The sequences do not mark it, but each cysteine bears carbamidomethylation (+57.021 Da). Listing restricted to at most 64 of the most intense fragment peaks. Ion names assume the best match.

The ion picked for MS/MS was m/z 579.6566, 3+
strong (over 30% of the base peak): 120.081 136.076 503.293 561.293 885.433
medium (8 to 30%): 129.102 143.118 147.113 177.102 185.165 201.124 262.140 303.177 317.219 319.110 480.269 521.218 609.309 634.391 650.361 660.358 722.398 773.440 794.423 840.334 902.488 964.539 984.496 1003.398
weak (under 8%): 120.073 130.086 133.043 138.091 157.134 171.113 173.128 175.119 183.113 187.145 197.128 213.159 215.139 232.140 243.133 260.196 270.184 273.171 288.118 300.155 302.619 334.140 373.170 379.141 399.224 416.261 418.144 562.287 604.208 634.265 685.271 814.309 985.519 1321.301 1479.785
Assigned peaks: 147.113 = y(1) +K, 262.140 = y(2) +D, 561.293 = y(5) +GLE, 660.358 = y(6) +V, 773.440 = y(7) +L, 902.488 = y(8) +E, 480.269 = b(4), 609.309 = b(5) +E, 722.398 = b(6) +L, 964.539 = b(8) +LE, 129.102 = y(1)-H2O, 130.086 = y(1)-NH3, 373.170 = y(3)-H2O, 270.184 = int(LVG), 300.155 = int(GLE), 399.224 = int(ELVG)
Call: SRVHELLELVGLEDK
How sure: very strong
Elemental formula: C76H129N21O25
Theoretical neutral mass: 1735.9468 Da
Precursor mass error: +0.6 ppm
Matched intensity: 28%
Bonds covered: 9 of 14
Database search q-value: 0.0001
From protein: Methionine import ATP-binding protein MetN (metN, O26096)
Observed mass: 1735.948 Da

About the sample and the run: Recorded for this sample: organism: Helicobacter pylori. Proteins were digested with trypsin.